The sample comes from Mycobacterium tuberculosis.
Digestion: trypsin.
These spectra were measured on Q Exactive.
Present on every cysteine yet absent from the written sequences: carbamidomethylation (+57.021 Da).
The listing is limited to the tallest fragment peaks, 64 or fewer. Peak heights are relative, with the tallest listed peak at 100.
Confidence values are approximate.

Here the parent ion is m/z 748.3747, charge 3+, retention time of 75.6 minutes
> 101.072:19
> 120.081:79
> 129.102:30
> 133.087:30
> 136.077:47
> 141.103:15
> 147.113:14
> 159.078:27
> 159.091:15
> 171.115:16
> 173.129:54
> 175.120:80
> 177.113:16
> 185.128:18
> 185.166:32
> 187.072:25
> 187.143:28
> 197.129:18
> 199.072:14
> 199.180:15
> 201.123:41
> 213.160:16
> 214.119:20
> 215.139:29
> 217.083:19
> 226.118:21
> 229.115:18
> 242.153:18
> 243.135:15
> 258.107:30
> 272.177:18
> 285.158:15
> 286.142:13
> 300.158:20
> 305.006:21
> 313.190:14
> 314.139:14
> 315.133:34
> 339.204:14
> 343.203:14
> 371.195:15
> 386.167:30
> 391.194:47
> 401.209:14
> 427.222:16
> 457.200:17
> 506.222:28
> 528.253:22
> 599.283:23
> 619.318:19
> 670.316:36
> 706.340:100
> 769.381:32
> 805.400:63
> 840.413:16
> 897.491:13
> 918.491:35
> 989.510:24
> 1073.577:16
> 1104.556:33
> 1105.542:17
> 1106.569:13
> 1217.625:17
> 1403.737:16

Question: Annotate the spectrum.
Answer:
y1 175.120
y3 391.194
y4 506.222
y6 706.340
y7 805.400
y8 918.491
y9 989.510
y10 1104.556
y11 1217.625
b2 187.072
b3 315.133
b4 386.167
b5 457.200
b7 599.283
b8 670.316
b9 769.381
b10 840.413
a2 159.078
int SL-CO 173.129
int AL 185.128
int LV-CO 185.166
int DT-H2O 199.072
int SL 201.123
int LV 213.160
int AAA 214.119
int DT 217.083
int AAD 258.107
int AAAA 285.158
int ADI 300.158
int AADI 371.195
imm. Q 101.072

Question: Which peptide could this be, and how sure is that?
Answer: DAQAAAAAVAADIDALVSLDTDR
Reliability: 99%

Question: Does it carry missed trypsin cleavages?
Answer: Count: 0.

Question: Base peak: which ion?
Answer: The signal at m/z 706.340 is annotated y6: the last 6 residues (SLDTDR), charge 1+.

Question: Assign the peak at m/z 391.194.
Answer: For m/z 391.194, the assignment is y3: the last 3 residues (TDR), charge 1+.

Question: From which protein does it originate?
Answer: NAD-specific glutamate dehydrogenase (gdh, O53203), residues 716 to 738.